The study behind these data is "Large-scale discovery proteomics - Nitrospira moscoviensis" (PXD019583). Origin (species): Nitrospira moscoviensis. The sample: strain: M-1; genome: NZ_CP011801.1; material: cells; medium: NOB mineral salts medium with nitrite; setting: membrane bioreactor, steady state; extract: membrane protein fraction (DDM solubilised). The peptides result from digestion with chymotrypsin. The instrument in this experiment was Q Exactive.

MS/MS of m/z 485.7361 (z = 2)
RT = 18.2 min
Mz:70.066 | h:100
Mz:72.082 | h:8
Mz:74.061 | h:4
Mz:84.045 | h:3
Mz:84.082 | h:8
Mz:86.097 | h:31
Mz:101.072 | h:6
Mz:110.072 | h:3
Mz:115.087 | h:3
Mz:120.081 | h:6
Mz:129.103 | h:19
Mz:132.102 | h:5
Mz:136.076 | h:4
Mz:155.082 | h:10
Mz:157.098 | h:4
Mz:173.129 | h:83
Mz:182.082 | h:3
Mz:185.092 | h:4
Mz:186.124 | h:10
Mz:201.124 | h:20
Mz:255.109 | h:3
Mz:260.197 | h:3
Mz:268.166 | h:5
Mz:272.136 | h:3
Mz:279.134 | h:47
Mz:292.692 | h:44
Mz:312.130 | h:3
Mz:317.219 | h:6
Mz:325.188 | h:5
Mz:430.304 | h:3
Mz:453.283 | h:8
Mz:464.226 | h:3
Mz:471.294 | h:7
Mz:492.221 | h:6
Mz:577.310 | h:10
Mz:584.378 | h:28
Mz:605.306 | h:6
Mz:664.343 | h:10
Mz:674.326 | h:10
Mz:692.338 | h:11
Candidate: DRGYISPY (0.90)
Mods: none
Formula: C44H63N11O14
Share of listed intensity explained: 65%
Bonds covered: 5 of 7
Source protein: Chaperonin GroEL (groEL, A0A0K2G9S5)
Position in protein: 195-202
Species: Nitrospira moscoviensis
Observed mass: 969.458 Da
Residues the ladder does not order: D1-R2, G3-Y4
Peak assignments:
Mz:70.066 | h:100 | label:P immonium
Mz:72.082 | h:8 | label:?
Mz:74.061 | h:4 | label:?
Mz:84.045 | h:3 | label:?
Mz:84.082 | h:8 | label:?
Mz:86.097 | h:31 | label:L/I immonium
Mz:101.072 | h:6 | label:?
Mz:110.072 | h:3 | label:?
Mz:115.087 | h:3 | label:?
Mz:120.081 | h:6 | label:?
Mz:129.103 | h:19 | label:?
Mz:132.102 | h:5 | label:?
Mz:136.076 | h:4 | label:Y immonium
Mz:155.082 | h:10 | label:?
Mz:157.098 | h:4 | label:internal SP-CO
Mz:173.129 | h:83 | label:internal IS-CO
Mz:182.082 | h:3 | label:y1
Mz:185.092 | h:4 | label:internal SP
Mz:186.124 | h:10 | label:?
Mz:201.124 | h:20 | label:internal IS
Mz:255.109 | h:3 | label:b2-NH3
Mz:260.197 | h:3 | label:?
Mz:268.166 | h:5 | label:?
Mz:272.136 | h:3 | label:b2
Mz:279.134 | h:47 | label:y2
Mz:292.692 | h:44 | label:?
Mz:312.130 | h:3 | label:b3-NH3
Mz:317.219 | h:6 | label:?
Mz:325.188 | h:5 | label:?
Mz:430.304 | h:3 | label:?
Mz:453.283 | h:8 | label:?
Mz:464.226 | h:3 | label:a4
Mz:471.294 | h:7 | label:?
Mz:492.221 | h:6 | label:b4
Mz:577.310 | h:10 | label:a5
Mz:584.378 | h:28 | label:?
Mz:605.306 | h:6 | label:b5
Mz:664.343 | h:10 | label:a6
Mz:674.326 | h:10 | label:b6-H2O
Mz:692.338 | h:11 | label:b6